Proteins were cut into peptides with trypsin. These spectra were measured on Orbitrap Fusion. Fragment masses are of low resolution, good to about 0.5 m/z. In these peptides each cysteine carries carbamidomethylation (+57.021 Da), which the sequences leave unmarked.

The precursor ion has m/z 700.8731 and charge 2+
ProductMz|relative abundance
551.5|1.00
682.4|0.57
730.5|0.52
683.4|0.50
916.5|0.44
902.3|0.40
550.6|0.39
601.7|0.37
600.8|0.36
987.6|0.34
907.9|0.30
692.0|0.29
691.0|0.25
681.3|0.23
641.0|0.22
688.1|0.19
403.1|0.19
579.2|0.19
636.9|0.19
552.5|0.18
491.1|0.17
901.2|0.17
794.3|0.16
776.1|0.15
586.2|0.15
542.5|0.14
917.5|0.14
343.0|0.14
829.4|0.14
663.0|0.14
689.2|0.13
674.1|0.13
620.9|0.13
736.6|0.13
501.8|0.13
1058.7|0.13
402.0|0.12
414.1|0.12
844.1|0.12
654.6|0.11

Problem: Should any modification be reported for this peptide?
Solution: No modification to report.

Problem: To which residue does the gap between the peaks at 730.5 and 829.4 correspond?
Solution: Observed 98.9, residue mass 99.1, matched to valine (V).

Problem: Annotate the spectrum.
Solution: y6 at 730.5; y7 at 829.4; y8 at 916.5; y9 at 987.6; y10 at 1058.7; y11++ at 586.2; b3 at 343.0; b4 at 414.1; precursor-H2O++ at 692.0; y8 iso1 at 917.5

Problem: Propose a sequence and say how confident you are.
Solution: DNLAASVDDLVLR
Probability correct: 99%
Could also be: none found

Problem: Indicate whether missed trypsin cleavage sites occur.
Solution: Zero missed sites.

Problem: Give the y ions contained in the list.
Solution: y6, y7, y8, y9, y10 and y11.